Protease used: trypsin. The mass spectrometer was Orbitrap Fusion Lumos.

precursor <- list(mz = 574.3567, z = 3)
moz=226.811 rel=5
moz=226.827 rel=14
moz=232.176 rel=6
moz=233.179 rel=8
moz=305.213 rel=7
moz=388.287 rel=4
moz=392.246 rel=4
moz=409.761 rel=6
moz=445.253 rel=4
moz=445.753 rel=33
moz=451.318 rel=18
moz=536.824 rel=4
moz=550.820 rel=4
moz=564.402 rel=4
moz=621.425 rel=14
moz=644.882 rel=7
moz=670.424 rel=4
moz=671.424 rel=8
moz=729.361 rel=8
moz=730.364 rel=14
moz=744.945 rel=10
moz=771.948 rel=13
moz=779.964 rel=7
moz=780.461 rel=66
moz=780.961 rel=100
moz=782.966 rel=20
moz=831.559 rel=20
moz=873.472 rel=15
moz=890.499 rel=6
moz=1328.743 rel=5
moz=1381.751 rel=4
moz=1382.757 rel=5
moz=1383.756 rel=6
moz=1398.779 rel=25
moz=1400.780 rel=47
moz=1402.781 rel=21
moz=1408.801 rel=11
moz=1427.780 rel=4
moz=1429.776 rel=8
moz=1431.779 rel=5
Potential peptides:
1) [+304.2071]-SLNRDPLGLK[+304.2071]	confident, 99%
PTMs: a TMTpro tag on the N-terminus and a TMTpro tag on K10 | Explained intensity: 22% | Cleavages seen: 5 of 9 | Precursor neutral mass: 1720.048 Da
What each peak is:
moz=226.811 rel=5 annotation=n/a
moz=226.827 rel=14 annotation=n/a
moz=232.176 rel=6 annotation=n/a
moz=233.179 rel=8 annotation=n/a
moz=305.213 rel=7 annotation=whole tag
moz=388.287 rel=4 annotation=n/a
moz=392.246 rel=4 annotation=b(1)
moz=409.761 rel=6 annotation=n/a
moz=445.253 rel=4 annotation=n/a
moz=445.753 rel=33 annotation=b(5)^2+
moz=451.318 rel=18 annotation=y(1)
moz=536.824 rel=4 annotation=n/a
moz=550.820 rel=4 annotation=b(7)^2+
moz=564.402 rel=4 annotation=y(2)
moz=621.425 rel=14 annotation=y(3)
moz=644.882 rel=7 annotation=n/a
moz=670.424 rel=4 annotation=n/a
moz=671.424 rel=8 annotation=n/a
moz=729.361 rel=8 annotation=n/a
moz=730.364 rel=14 annotation=n/a
moz=744.945 rel=10 annotation=n/a
moz=771.948 rel=13 annotation=n/a
moz=779.964 rel=7 annotation=n/a
moz=780.461 rel=66 annotation=n/a
moz=780.961 rel=100 annotation=n/a
moz=782.966 rel=20 annotation=n/a
moz=831.559 rel=20 annotation=y(5)
moz=873.472 rel=15 annotation=b(5)-NH3
moz=890.499 rel=6 annotation=b(5)
moz=1328.743 rel=5 annotation=n/a
moz=1381.751 rel=4 annotation=n/a
moz=1382.757 rel=5 annotation=n/a
moz=1383.756 rel=6 annotation=n/a
moz=1398.779 rel=25 annotation=n/a
moz=1400.780 rel=47 annotation=n/a
moz=1402.781 rel=21 annotation=n/a
moz=1408.801 rel=11 annotation=n/a
moz=1427.780 rel=4 annotation=n/a
moz=1429.776 rel=8 annotation=n/a
moz=1431.779 rel=5 annotation=n/a